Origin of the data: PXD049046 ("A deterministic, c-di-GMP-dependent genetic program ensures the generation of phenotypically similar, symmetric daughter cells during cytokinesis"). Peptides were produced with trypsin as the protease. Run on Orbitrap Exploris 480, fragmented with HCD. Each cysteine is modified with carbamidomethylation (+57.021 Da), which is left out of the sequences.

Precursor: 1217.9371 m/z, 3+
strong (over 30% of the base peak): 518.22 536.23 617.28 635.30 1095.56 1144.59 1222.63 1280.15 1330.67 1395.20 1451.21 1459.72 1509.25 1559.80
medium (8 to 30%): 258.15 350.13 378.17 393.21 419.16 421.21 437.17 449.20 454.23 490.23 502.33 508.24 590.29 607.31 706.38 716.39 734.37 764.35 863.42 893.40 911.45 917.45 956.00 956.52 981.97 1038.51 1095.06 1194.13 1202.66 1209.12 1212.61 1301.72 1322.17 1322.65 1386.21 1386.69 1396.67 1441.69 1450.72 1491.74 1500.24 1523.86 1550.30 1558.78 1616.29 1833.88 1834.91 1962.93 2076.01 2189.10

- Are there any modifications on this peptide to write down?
  Yes (deamidation on N11).

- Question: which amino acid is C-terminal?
  The residue is lysine (K).

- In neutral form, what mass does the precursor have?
  The expression (m/z − 1.00728) × 3 evaluates to 3650.789 Da.

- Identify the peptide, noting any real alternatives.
  - VSAYDVVEETN[Deamidated]GVVLLECNEEVTQEKVDELLK | 99%

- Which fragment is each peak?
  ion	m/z
y4	502.33
y10	1202.66
y11 +V	1301.72
y13 +EE	1559.80
y15 +CN	1833.88
y15^2+	917.45
y16 +E	1962.93
y16^2+	981.97
y17 +L	2076.01
y17^2+	1038.51
y18 +L	2189.10
y18^2+	1095.06
y19^2+ +V	1144.59
y20^2+ +V	1194.13
y21^2+ +G	1222.63
y22^2+ +N[Deamidated]	1280.15
y23^2+ +T	1330.67
y24^2+ +E	1395.20
y25^2+ +E	1459.72
y26^2+ +V	1509.25
y27^2+ +V	1558.78
y28^2+ +D	1616.29
b3 +VSA	258.15
b4 +Y	421.21
b5 +D	536.23
b6 +V	635.30
b7 +V	734.37
b8 +E	863.42
y8-17	956.52
y23-17^2+	1322.17
y24-18^2+	1386.21
y24-17^2+	1386.69
y25-18^2+	1450.72
y25-17^2+	1451.21
y26-18^2+	1500.24
b5-18	518.22
a4	393.21
a5	508.24
a6	607.31
int AYD	350.13
int YDV	378.17
int SAYD	437.17
int AYDV	449.20
y18^2+ isotope	1095.56

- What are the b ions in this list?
  b3, b4, b5, b6, b7 and b8.

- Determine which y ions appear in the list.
  y4, y10, y11, y13, y15, y16, y17, y18, y19, y20, y21, y22, y23, y24, y25, y26, y27 and y28.

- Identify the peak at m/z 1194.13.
  The signal at m/z 1194.13 corresponds to y20^2+, namely the last 20 residues (VVLLECNEEVTQEKVDELLK), charge 2+.